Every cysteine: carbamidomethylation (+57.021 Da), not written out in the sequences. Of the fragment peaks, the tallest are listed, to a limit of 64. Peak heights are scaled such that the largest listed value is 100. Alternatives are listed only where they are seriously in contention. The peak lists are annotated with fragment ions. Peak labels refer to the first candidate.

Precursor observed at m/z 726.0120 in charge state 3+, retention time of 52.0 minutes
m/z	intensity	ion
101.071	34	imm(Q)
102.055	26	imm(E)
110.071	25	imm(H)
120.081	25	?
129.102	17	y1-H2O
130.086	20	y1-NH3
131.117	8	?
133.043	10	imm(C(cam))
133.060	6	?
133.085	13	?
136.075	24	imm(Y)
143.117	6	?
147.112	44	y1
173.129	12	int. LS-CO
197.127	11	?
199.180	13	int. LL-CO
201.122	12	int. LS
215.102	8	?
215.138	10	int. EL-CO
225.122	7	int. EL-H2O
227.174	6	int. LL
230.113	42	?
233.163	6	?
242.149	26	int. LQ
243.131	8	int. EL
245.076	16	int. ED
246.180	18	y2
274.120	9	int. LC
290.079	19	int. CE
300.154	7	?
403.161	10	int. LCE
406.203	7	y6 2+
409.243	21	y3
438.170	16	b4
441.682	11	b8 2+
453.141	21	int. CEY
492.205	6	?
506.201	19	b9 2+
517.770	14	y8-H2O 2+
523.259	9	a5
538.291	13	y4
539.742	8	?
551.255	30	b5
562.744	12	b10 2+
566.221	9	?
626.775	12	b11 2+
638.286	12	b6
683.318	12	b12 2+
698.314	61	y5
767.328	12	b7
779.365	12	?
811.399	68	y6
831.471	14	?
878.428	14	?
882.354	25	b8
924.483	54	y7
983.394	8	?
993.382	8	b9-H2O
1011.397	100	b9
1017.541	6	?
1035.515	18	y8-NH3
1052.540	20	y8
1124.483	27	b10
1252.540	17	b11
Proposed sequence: DGQHLSEDELQLLCEYVK
Confidence in the match: near certain
Could also be: -
Mods: only the fixed ones; Monoisotopic mass: 2175.0154 Da; Share of listed intensity explained: 83%; Cleavages seen: 14 of 17; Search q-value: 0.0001; Residues the ladder does not order: D1-H4

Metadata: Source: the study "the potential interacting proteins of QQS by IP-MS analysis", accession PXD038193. Sample organism: Arabidopsis thaliana. The sample: material: anthers; time: flower stage 12-15; genotype: QQS overexpression (35S:QQS-Flag); extract: anti-FLAG immunoprecipitation. The protein sample was treated with trypsin for digestion. MS instrument: LTQ | fragmentation: HCD.